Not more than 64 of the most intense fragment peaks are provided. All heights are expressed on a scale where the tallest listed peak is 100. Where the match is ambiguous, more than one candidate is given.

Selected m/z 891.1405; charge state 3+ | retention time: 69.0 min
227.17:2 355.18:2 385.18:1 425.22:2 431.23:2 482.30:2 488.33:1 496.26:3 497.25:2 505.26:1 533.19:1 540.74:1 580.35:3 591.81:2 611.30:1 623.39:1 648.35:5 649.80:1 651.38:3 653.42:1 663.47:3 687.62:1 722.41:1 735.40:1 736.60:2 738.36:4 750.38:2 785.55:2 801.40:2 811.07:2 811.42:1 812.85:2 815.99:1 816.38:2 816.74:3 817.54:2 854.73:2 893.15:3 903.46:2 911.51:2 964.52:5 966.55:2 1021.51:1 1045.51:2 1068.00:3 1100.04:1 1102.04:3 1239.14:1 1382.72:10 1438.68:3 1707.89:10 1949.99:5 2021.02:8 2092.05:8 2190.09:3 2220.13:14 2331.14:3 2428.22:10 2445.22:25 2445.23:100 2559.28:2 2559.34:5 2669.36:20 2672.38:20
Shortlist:
#1 LLPQQAANQPLDSPLC[Propionamide]HQASLLSR (confidence 0.90)
Monoisotopic mass: 2670.3912 Da | Precursor error: +3.2 ppm | Cleavages seen: 9 of 23 | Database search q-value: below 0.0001 | Source protein: Telomerase protein component 1 (TEP1, Q99973) | Location: 1623-1646 | Taxon: Homo sapiens | Observed mass: 2670.400 Da | Residues the ladder does not order: P3-Q4, N8-Q9, P10-D12, P14-C16, H17-R24
Annotation:
227.17 2 b(2)
355.18 2 ?
385.18 1 internal QAAN
425.22 2 internal PQQA
431.23 2 ?
482.30 2 ?
488.33 1 ?
496.26 3 ?
497.25 2 ?
505.26 1 ?
533.19 1 ?
540.74 1 ?
580.35 3 b(5)
591.81 2 ?
611.30 1 ?
623.39 1 a(6)
648.35 5 y(11) 2+
649.80 1 ?
651.38 3 b(6)
653.42 1 ?
663.47 3 ?
687.62 1 ?
722.41 1 b(7)
735.40 1 ?
736.60 2 ?
738.36 4 ?
750.38 2 ?
785.55 2 ?
801.40 2 ?
811.07 2 ?
811.42 1 ?
812.85 2 ?
815.99 1 ?
816.38 2 ?
816.74 3 ?
817.54 2 ?
854.73 2 ?
893.15 3 ?
903.46 2 ?
911.51 2 y(8)
964.52 5 b(9)
966.55 2 ?
1021.51 1 ?
1045.51 2 ?
1068.00 3 ?
1100.04 1 ?
1102.04 3 y(20)-NH3 2+
1239.14 1 ?
1382.72 10 y(12)
1438.68 3 ?
1707.89 10 y(15)
1949.99 5 y(17)
2021.02 8 y(18)
2092.05 8 y(19)
2190.09 3 ?
2220.13 14 y(20)
2331.14 3 y(21)-NH3
2428.22 10 y(22)-NH3
2445.22 25 ?
2445.23 100 y(22)
2559.28 2 ?
2559.34 5 ?
2669.36 20 ?
2672.38 20 ?

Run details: The sample comes from Homo sapiens. Conditions of this sample: material: cerebral cortex; clinical group: Alzheimer disease; extract: sarkosyl-insoluble fraction. Proteins were digested with trypsin. Data were collected on timsTOF Pro.